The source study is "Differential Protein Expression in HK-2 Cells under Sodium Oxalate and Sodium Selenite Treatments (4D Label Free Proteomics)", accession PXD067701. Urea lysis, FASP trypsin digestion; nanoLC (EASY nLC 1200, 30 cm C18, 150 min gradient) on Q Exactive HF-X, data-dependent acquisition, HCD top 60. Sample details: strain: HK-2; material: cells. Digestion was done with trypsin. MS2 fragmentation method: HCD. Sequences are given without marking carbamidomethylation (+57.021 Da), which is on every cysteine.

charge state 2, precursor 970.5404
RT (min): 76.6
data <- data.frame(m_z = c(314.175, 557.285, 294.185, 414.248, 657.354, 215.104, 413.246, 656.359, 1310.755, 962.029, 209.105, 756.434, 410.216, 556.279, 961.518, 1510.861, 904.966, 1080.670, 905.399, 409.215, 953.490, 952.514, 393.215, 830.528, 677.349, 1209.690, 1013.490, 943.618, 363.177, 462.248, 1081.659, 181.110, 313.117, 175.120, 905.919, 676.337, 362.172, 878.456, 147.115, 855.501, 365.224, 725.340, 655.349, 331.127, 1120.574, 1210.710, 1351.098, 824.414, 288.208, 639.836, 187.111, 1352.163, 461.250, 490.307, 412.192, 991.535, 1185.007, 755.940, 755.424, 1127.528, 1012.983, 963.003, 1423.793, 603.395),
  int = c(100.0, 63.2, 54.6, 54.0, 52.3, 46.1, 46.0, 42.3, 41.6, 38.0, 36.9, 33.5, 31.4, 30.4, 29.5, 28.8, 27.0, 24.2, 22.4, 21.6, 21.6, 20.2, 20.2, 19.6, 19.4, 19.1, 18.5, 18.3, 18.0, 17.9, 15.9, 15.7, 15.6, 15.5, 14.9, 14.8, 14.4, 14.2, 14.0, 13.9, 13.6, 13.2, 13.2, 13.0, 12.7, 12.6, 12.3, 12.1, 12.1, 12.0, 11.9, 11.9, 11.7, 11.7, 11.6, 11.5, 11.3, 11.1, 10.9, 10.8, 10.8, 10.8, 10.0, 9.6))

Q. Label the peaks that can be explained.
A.
175.120 y1
288.208 y2
313.117 b3-H2O
331.127 b3
412.192 b4-H2O
490.307 y4
603.395 y5
755.940 y13++
830.528 y7
943.618 y8
961.518 precursor-H2O++
962.029 precursor-NH3++
1080.670 y9
1209.690 y10
1310.755 y11
1510.861 y13

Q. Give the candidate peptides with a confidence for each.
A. ENSVSITEHLQVITTLR (0.99)